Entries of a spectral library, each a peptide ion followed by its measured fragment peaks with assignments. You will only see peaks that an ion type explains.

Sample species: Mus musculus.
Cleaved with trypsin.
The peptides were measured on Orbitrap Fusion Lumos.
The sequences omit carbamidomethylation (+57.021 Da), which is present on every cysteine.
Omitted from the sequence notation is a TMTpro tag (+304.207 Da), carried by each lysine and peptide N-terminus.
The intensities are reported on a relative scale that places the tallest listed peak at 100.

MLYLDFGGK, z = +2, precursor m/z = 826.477
m_z: 120.082 | intensity: 37 | ann: imm. F
m_z: 305.217 | intensity: 77 | ann: tag ion
m_z: 408.266 | intensity: 27 | ann: a1
m_z: 436.258 | intensity: 100 | ann: b1
m_z: 451.322 | intensity: 55 | ann: y1
m_z: 508.344 | intensity: 28 | ann: y2
m_z: 521.347 | intensity: 21 | ann: a2
m_z: 549.343 | intensity: 52 | ann: b2
m_z: 565.367 | intensity: 22 | ann: y3
m_z: 684.419 | intensity: 20 | ann: a3
m_z: 712.413 | intensity: 81 | ann: b3
m_z: 940.521 | intensity: 69 | ann: b5
m_z: 1087.593 | intensity: 19 | ann: b6
ID confidence: almost certain, 99%

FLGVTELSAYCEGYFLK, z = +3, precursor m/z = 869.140
m_z: 120.082 | intensity: 30 | ann: imm. F
m_z: 136.077 | intensity: 49 | ann: imm. Y
m_z: 347.105 | intensity: 39 | ann: internal-CEG
m_z: 451.322 | intensity: 83 | ann: y1
m_z: 564.410 | intensity: 62 | ann: y2
m_z: 565.371 | intensity: 33 | ann: b2
m_z: 622.383 | intensity: 59 | ann: b3
m_z: 711.483 | intensity: 56 | ann: y3
m_z: 721.468 | intensity: 57 | ann: b4
m_z: 822.513 | intensity: 51 | ann: b5
m_z: 951.556 | intensity: 100 | ann: b6
ID confidence: almost certain, 99%

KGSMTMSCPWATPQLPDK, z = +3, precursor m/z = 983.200
m_z: 101.072 | intensity: 8 | ann: imm. Q
m_z: 159.092 | intensity: 8 | ann: imm. W
m_z: 198.126 | intensity: 5 | ann: internal-PQ-CO
m_z: 226.119 | intensity: 31 | ann: internal-PQ
m_z: 256.146 | intensity: 12 | ann: internal-PW-CO
m_z: 284.141 | intensity: 6 | ann: internal-PW
m_z: 305.216 | intensity: 7 | ann: tag ion
m_z: 339.204 | intensity: 9 | ann: internal-PQL
m_z: 355.179 | intensity: 9 | ann: internal-PWA
m_z: 451.323 | intensity: 40 | ann: y1
m_z: 456.225 | intensity: 5 | ann: internal-PWAT
m_z: 506.817 | intensity: 7 | ann: b4^2
m_z: 557.337 | intensity: 12 | ann: b5^2
m_z: 566.352 | intensity: 8 | ann: y2
m_z: 622.854 | intensity: 9 | ann: b6^2
m_z: 663.403 | intensity: 100 | ann: y3
m_z: 666.376 | intensity: 22 | ann: b7^2
m_z: 737.387 | intensity: 13 | ann: b8-H2O^2
m_z: 737.528 | intensity: 9 | ann: b1
m_z: 746.386 | intensity: 30 | ann: b8^2
m_z: 776.493 | intensity: 19 | ann: y4
m_z: 1001.593 | intensity: 25 | ann: y6
m_z: 1113.669 | intensity: 5 | ann: b5
m_z: 1331.739 | intensity: 5 | ann: b7
ID confidence: almost certain, 99%

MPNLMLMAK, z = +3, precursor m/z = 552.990
m_z: 104.053 | intensity: 42 | ann: imm. M
m_z: 305.217 | intensity: 31 | ann: tag ion
m_z: 325.189 | intensity: 6 | ann: internal-PNL
m_z: 436.256 | intensity: 61 | ann: b1
m_z: 451.323 | intensity: 52 | ann: y1
m_z: 505.338 | intensity: 5 | ann: y2-NH3
m_z: 522.360 | intensity: 45 | ann: y2
m_z: 636.370 | intensity: 7 | ann: y3-NH3
m_z: 647.354 | intensity: 100 | ann: b3
m_z: 653.401 | intensity: 22 | ann: y3
m_z: 732.445 | intensity: 16 | ann: a4
m_z: 760.435 | intensity: 55 | ann: b4
m_z: 766.490 | intensity: 11 | ann: y4
m_z: 891.475 | intensity: 9 | ann: b5
ID confidence: almost certain, 99%